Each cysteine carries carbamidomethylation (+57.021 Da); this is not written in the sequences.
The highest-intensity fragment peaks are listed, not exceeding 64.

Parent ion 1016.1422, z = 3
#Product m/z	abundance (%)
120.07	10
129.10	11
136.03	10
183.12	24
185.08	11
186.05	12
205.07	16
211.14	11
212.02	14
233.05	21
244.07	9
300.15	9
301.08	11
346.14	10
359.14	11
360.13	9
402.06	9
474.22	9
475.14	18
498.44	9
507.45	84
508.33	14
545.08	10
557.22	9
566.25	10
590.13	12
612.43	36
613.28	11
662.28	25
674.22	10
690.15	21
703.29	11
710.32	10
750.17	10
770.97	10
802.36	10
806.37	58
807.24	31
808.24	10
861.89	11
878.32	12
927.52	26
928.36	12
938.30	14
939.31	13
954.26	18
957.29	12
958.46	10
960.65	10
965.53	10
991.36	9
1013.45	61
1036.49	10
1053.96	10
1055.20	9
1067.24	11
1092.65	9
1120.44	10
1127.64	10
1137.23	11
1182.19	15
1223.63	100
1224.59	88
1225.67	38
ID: TMLEDCGMEDDENAIVPLPNVNSTILR
Confidence in the match: 0.99
Formula: C126H208N34O47S3
Intensity explained: 51%
Bonds covered: 15 of 26
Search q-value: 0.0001
Measured neutral mass: 3045.405 Da
Ions assigned:
y6	703.29
y7	802.36
y9	1013.45
y9^2+	507.45
y11	1223.63
y11^2+	612.43
y20^2+	1120.44
b2	233.05
b3	346.14
b4	475.14
b5	590.13
b6	750.17
b8	938.30
b9	1067.24
b10	1182.19
b13^2+	770.97
b14^2+	806.37
a2	205.07
y11 isotope	1224.59

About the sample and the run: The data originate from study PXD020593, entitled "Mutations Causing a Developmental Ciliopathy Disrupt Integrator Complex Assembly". Species listed for the study: Drosophila melanogaster and Homo sapiens. Experimental condition: strain: S2. The peptides result from digestion with trypsin. Acquisition was done on Orbitrap Fusion. Fragment tolerance: 0.5 m/z.